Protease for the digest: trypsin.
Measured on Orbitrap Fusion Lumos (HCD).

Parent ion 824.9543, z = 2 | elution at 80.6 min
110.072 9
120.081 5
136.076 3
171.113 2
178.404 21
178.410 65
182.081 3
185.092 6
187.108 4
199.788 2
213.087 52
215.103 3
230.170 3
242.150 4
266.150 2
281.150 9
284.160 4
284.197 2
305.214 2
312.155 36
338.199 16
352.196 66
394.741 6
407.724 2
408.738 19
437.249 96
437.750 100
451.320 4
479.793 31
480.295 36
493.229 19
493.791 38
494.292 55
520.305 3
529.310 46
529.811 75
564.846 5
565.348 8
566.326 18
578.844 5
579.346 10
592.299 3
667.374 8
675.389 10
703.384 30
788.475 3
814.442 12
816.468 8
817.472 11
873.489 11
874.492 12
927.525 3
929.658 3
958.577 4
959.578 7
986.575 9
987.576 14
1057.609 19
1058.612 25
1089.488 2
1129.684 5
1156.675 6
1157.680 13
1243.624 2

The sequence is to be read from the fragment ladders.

The precursor appears at m/z 824.9543 with charge 2+; its neutral mass is 1647.894 Da.

Take water plus a proton (19.018) as the start and read the y series from the C-terminus:
y1 182.081: +163.063 = Y
y2 281.150: +99.069 = V
y4 493.229: +212.079 = possibly D + P (order not shown)
y5 592.299: +99.070 = V
MH+ minus the last y ion: 1056.60 = a gap (residues unknown)

The b-ion series, read from the N-terminus, with a start of 1.007 (one proton):
b 566.326: +565.319 = possibly F + N, after taking off the terminal +304.21 (order not shown)
b 703.384: +137.058 = H
b 816.468: +113.084 = L/I
b 873.489: +57.021 = G
b 986.575: +113.086 = L/I
b 1057.609: +71.034 = A
b 1156.675: +99.066 = V

These singly charged ions give only part of the sequence: <565.319>HLGLAV<212.079>VY. Leu and Ile weigh the same, so both are written L.

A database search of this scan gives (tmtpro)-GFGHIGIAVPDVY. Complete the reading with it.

565.319 = (tmtpro)-GFG (calculated 565.318)
212.079 = PD (calculated 212.080)
The whole peptide comes to 1647.895 Da, against 1647.894 measured.

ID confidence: 0.99
Peak labels:
| m/z | ion |
|---|---|
| 110.072 | H immonium |
| 120.081 | F immonium |
| 136.076 | Y immonium |
| 182.081 | y1 |
| 242.150 | internal GIA |
| 281.150 | y2 |
| 284.197 | internal IGI |
| 305.214 | whole tag |
| 312.155 | internal VPD |
| 437.249 | b6++ |
| 437.750 | b6++ 13C |
| 493.229 | y4 |
| 493.791 | b7++ |
| 520.305 | b8-H2O++ |
| 529.310 | b8++ |
| 566.326 | b3 |
| 578.844 | b9++ |
| 592.299 | y5 |
| 675.389 | a4 |
| 703.384 | b4 |
| 788.475 | a5 |
| 816.468 | b5 |
| 873.489 | b6 |
| 958.577 | a7 |
| 986.575 | b7 |
| 1057.609 | b8 |
| 1156.675 | b9 |